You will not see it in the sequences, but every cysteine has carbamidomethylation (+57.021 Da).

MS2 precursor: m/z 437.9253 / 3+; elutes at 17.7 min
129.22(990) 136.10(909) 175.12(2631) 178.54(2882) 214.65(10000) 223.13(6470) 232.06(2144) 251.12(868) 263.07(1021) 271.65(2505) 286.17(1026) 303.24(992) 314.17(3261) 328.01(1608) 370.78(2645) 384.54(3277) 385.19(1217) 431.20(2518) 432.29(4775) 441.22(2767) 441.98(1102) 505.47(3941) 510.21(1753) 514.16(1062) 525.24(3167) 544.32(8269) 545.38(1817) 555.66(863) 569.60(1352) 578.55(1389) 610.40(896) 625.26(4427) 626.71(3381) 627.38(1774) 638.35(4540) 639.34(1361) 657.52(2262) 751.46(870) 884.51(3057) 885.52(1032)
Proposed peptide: RRDNLILQQR - 0.99
Modifications: none
Elemental formula: C54H98N22O16
Theoretical neutral mass: 1310.7531 Da
Precursor mass error: +0.7 ppm
Backbone bonds with an ion: 8 of 9
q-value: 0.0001
From protein: DNA-directed RNA polymerase subunit beta' (rpoC, A9W8N9)
Protein's organism: Methylorubrum extorquens
Order taken from the database: R2-D3
Annotation:
ion	m/z
y1	175.12
y2	303.24
y3	431.20
y4	544.32
y5	657.52
y7	884.51
y9^2+	578.55
b3^2+	214.65
b4^2+	271.65
b6^2+	384.54
b7^2+	441.22
b8^2+	505.47
y2-NH3	286.17
b4-NH3	525.24
b6-NH3	751.46
b9^2+ or y9-H2O^2+	569.60
y4 iso1	545.38
y7 iso1	885.52

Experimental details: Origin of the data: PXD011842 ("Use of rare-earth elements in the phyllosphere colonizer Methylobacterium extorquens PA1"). Taxon: Methylorubrum extorquens PA1. Experimental condition: strain: PA1; material: bacterial cells; setting: in planta (Arabidopsis thaliana phyllosphere). The proteins had been digested by trypsin. Run on Orbitrap Fusion, fragmented with HCD. The fragment scans are low resolution (about ±0.5 m/z).